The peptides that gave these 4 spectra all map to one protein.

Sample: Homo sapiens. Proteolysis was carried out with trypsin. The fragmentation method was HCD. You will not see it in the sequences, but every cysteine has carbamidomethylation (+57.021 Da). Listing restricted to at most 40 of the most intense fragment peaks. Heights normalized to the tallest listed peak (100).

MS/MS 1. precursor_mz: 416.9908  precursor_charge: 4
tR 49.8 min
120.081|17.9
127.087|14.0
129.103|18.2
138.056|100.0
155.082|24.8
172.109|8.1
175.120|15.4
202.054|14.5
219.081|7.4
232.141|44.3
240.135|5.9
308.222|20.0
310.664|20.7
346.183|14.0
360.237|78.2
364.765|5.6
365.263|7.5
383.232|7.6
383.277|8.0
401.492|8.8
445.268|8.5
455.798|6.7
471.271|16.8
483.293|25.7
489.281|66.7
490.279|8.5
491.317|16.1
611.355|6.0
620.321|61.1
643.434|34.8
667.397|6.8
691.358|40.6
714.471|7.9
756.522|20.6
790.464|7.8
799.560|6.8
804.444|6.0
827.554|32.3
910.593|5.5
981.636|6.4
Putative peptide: AM[+15.9949]LLRLFLAMEKGR (confidence 99%)
Fragment annotation:
| m/z | ion |
|---|---|
| 120.081 | immonium F |
| 155.082 | b2-CH4SO |
| 172.109 | y3-NH3 2+ |
| 175.120 | y1 |
| 219.081 | b2 |
| 232.141 | y2 |
| 310.664 | y5 2+ |
| 346.183 | y6 2+ |
| 360.237 | y3 |
| 383.277 | int LLR |
| 445.268 | y11 3+ |
| 471.271 | y4-H2O |
| 489.281 | y4 |
| 620.321 | y5 |
| 667.397 | y11 2+ |
| 691.358 | y6 |
| 804.444 | y7 |
| 910.593 | b8-CH4SO |
| 981.636 | b9-CH4SO |

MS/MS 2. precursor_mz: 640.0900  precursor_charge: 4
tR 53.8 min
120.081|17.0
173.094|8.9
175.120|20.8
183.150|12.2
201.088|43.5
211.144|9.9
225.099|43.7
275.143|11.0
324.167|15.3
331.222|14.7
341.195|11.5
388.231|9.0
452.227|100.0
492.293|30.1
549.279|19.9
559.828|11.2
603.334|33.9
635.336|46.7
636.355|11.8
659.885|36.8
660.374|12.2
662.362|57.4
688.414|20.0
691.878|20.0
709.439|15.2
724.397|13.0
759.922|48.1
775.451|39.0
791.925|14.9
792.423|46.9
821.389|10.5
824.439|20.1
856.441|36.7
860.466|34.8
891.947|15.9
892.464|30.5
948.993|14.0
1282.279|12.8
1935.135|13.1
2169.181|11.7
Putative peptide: SHVQPLLAEAEISFTLM[+15.9949]LTERR (confidence 90%)
Fragment annotation:
| m/z | ion |
|---|---|
| 120.081 | immonium F |
| 173.094 | int AE-CO |
| 175.120 | y1 |
| 183.150 | int PL-CO |
| 201.088 | int AE |
| 211.144 | int PL |
| 225.099 | b2 |
| 275.143 | b5 2+ |
| 324.167 | b3 |
| 331.222 | y2 |
| 388.231 | b7 2+ |
| 452.227 | b4 |
| 549.279 | b5 |
| 603.334 | y10-CH4SO 2+ |
| 635.336 | y10 2+ |
| 662.362 | b6 |
| 691.878 | y11 2+ |
| 759.922 | y13-CH4SO 2+ |
| 775.451 | b7 |
| 791.925 | y13 2+ |
| 824.439 | y14-CH4SO 2+ |
| 856.441 | y14 2+ |
| 860.466 | b16-NH3 2+ |
| 891.947 | y15 2+ |

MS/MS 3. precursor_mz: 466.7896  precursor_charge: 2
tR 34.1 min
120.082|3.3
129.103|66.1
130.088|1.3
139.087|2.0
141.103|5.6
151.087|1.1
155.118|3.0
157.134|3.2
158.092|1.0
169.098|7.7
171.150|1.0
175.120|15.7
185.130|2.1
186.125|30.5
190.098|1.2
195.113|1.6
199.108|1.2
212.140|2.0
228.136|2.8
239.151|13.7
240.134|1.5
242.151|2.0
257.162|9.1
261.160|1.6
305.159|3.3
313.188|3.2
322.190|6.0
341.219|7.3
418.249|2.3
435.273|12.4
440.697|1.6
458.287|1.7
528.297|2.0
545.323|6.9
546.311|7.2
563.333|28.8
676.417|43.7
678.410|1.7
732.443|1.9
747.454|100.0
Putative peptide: GKALQLFR (confidence 99%)
Fragment annotation:
| m/z | ion |
|---|---|
| 120.082 | immonium F |
| 157.134 | int AL-CO |
| 158.092 | y1-NH3 |
| 169.098 | b2-NH3 |
| 175.120 | y1 |
| 185.130 | int AL |
| 186.125 | b2 |
| 239.151 | b3-H2O |
| 240.134 | b3-NH3 |
| 242.151 | int LQ |
| 257.162 | b3 |
| 261.160 | int LF |
| 305.159 | y2-NH3 |
| 313.188 | int ALQ |
| 322.190 | y2 |
| 418.249 | y3-NH3 |
| 435.273 | y3 |
| 545.323 | y4-H2O |
| 546.311 | y4-NH3 |
| 563.333 | y4 |
| 676.417 | y5 |
| 747.454 | y6 |

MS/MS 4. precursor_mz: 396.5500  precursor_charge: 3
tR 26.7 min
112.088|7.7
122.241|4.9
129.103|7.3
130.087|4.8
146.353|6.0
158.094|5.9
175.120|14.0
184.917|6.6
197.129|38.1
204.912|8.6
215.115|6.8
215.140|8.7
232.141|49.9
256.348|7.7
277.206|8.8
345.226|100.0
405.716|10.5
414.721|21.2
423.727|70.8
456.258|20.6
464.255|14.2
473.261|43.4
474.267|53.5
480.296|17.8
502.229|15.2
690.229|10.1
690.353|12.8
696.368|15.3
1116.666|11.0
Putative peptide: ELVRSEELGR (confidence 90%)
Fragment annotation:
| m/z | ion |
|---|---|
| 112.088 | immonium R-NH3 |
| 158.094 | y1-NH3 |
| 175.120 | y1 |
| 215.115 | y2-NH3 |
| 215.140 | a2 |
| 232.141 | y2 |
| 345.226 | y3 |
| 414.721 | y7-H2O 2+ |
| 423.727 | y7 2+ |
| 456.258 | y4-H2O |
| 464.255 | y8-H2O 2+ |
| 473.261 | y8 2+ |
| 474.267 | y4 |
| 480.296 | b4-H2O |
| 502.229 | int RSEE |
| 696.368 | b6-H2O |

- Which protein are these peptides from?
  Sphingosine kinase 1 (SPHK1, Q9NYA1).

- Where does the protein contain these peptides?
  GKALQLFR (28-35), SHVQPLLAEAEISFTLMLTERR (36-57), ELVRSEELGR (62-71), AMLLRLFLAMEKGR (297-310).

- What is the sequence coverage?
  14% (54 of 384 residues).